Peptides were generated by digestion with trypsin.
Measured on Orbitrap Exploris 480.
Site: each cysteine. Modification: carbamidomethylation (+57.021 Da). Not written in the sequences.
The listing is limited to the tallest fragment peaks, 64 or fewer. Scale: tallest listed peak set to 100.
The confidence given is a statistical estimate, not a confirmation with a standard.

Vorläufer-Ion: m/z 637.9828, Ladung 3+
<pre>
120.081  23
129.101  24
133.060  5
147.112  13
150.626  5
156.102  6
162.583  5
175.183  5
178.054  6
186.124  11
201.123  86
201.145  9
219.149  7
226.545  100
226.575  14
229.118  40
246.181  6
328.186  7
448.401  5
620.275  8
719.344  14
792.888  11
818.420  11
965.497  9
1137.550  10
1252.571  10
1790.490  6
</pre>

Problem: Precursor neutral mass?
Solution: 1910.927 Da, the result of (m/z minus 1.00728) times 3.

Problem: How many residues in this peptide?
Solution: 17 residues in total.

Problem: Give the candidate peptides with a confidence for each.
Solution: DIVFGKDGDFSEENLVK
P(correct): 99%

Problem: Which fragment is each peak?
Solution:
* 147.112 = y1
* 246.181 = y2
* 818.420 = y7
* 965.497 = y8
* 1137.550 = y10
* 1252.571 = y11
* 719.344 = y13++
* 792.888 = y14++
* 229.118 = b2
* 328.186 = b3
* 129.101 = y1-H2O
* 201.123 = a2
* 186.124 = internal GK
* 120.081 = imm F

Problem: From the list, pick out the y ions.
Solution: y1, y2, y7, y8, y10, y11, y13 and y14.

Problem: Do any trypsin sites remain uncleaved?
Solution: 1, located after K6.

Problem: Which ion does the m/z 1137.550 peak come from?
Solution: m/z 1137.550: y10, the last 10 residues (GDFSEENLVK), charge 1+.

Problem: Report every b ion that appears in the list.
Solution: b2 and b3.